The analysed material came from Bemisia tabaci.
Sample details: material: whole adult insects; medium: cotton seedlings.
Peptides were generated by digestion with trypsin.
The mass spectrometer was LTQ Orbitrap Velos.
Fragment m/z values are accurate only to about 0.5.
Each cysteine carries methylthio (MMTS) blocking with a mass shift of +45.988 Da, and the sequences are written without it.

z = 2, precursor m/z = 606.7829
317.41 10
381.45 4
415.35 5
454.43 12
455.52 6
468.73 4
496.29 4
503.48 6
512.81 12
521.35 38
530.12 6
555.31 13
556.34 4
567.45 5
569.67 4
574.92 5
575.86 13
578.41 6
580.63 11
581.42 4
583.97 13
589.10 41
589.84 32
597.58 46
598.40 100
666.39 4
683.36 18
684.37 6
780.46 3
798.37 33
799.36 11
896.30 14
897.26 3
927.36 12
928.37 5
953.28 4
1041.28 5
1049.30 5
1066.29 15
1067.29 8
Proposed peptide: GNNEDQTHGIK
Certainty: 99%
Modified residues: none; Matched intensity: 48%; Protein match: Chaperonin GroEL (A0A7S5LJV6); Residues: 431-441
Ions assigned: 597.58 (precursor-H2O++); 521.35 (y9++); 798.37 (y7+); 683.36 (y6+); 1066.29 (b10+); 896.30 (b8+); 555.31 (y5+); 927.36 (y8+); 454.43 (y4+); 799.36 (y7+ 13C); 1067.29 (b10+ 13C); 684.37 (y6+ 13C); 530.12 (b5+); 578.41 (y10++); 1049.30 (b10-NH3+); 928.37 (y8+ 13C); 666.39 (y6-NH3+); 556.34 (y5+ 13C); 953.28 (b9+); 780.46 (y7-H2O+); 897.26 (b8+ 13C)